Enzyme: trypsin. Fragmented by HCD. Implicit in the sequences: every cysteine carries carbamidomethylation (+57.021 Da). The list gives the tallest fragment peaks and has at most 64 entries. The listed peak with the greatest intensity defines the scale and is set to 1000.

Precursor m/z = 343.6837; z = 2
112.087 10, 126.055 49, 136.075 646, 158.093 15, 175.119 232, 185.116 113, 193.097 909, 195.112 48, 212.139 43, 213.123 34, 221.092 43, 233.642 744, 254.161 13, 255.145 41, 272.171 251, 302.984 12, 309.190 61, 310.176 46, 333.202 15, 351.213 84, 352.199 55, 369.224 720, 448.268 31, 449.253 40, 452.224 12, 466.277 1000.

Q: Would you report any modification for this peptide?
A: Negative.

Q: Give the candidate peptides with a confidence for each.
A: GYPPPR
Confidence in the match: 95%

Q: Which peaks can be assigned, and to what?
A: 466.28 = y4 | 193.10 = a2 | 233.64 = y4^2 | 369.22 = y3 | 136.08 = imm. Y | 272.17 = y2 | 175.12 = y1 | 351.21 = y3-H2O | 352.20 = y3-NH3 | 195.11 = internal-PP | 221.09 = b2 | 255.15 = y2-NH3 | 449.25 = y4-NH3 | 448.27 = y4-H2O | 158.09 = y1-NH3 | 254.16 = y2-H2O | 112.09 = imm. R-NH3

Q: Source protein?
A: RNA-binding motif protein, X chromosome (RBMX, P38159), residues 356 to 361.

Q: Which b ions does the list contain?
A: b2.

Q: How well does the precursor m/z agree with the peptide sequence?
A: Calculation gives m/z 343.6847, hence an error of -2.8 ppm.

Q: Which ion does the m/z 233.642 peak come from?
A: m/z 233.642 is assigned as y4^2, that is, the last 4 residues (PPPR), charge 2+.